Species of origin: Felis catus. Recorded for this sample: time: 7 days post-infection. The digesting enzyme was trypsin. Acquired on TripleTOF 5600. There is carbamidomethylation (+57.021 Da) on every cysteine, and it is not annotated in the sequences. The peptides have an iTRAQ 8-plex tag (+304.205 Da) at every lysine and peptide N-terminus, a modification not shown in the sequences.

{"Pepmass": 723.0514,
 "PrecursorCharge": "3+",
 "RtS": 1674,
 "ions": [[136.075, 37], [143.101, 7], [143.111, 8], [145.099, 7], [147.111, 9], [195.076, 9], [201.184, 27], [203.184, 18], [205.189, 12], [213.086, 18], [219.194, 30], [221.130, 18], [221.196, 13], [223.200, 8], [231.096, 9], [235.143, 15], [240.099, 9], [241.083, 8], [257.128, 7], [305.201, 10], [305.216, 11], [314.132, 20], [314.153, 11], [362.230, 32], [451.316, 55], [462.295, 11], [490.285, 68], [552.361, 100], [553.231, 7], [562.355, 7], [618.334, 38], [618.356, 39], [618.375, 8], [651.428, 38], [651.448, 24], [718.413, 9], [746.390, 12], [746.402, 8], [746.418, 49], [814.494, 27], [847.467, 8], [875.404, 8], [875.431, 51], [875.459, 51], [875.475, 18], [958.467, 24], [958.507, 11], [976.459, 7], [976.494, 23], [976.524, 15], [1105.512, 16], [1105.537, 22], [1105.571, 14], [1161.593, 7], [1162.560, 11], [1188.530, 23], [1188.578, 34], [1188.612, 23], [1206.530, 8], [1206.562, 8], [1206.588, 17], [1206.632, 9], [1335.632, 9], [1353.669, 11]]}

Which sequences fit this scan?
GQQQETETFYVTK, confident

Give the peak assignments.
136.075 = immonium Y, 213.086 = internal ET-H2O, 231.096 = internal ET, 362.230 = b1, 451.316 = y1, 462.295 = a2, 490.285 = b2, 552.361 = y2, 618.356 = b3, 651.428 = y3, 718.413 = a4, 746.402 = b4, 814.494 = y4, 875.459 = b5, 958.507 = b6-H2O, 976.494 = b6, 1105.537 = b7, 1188.578 = b8-H2O, 1206.588 = b8, 1335.632 = b9-H2O, 1353.669 = b9

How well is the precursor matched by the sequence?
Theory gives m/z 723.0546; the error is then -4.4 ppm.